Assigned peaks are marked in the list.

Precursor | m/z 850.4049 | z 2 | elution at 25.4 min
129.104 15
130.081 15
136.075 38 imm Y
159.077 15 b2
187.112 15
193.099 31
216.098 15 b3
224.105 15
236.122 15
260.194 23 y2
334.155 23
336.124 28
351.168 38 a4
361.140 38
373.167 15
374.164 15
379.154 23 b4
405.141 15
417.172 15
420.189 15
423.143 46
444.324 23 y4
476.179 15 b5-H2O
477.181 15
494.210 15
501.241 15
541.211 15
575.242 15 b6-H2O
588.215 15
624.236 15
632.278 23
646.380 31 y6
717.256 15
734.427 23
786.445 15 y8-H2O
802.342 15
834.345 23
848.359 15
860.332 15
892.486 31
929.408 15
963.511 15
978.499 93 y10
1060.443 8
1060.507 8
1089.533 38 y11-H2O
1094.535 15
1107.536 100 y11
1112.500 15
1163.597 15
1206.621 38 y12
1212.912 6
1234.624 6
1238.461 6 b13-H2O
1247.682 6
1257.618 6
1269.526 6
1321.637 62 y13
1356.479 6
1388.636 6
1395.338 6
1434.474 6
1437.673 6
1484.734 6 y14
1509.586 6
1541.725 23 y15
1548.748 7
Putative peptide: ASGYDVESSASSDAILK
Probability correct: 99%
Runners-up: none close
Modified residues: none; Calculated monoisotopic mass: 1698.7948 Da; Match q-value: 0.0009; Source protein: Sulfurtransferase (LOC101514195, A0A3Q7YBX7); Species: Cicer arietinum; Observed mass: 1698.795 Da

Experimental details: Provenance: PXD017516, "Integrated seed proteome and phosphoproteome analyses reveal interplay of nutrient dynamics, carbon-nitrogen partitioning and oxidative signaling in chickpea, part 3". In terms of species, the sample is from Cicer arietinum. Phosphoproteome study of chickpea seeds across three sequential developmental phases (nutrient synthesis, accumulation and utilization), spanning the photoheterotrophic developing seed to mature and germinating seeds. TiO2-enriched phosphopeptides from each phase were analysed in triplicate. The peptides come from proteins digested with trypsin. The instrument in this experiment was TripleTOF 6600.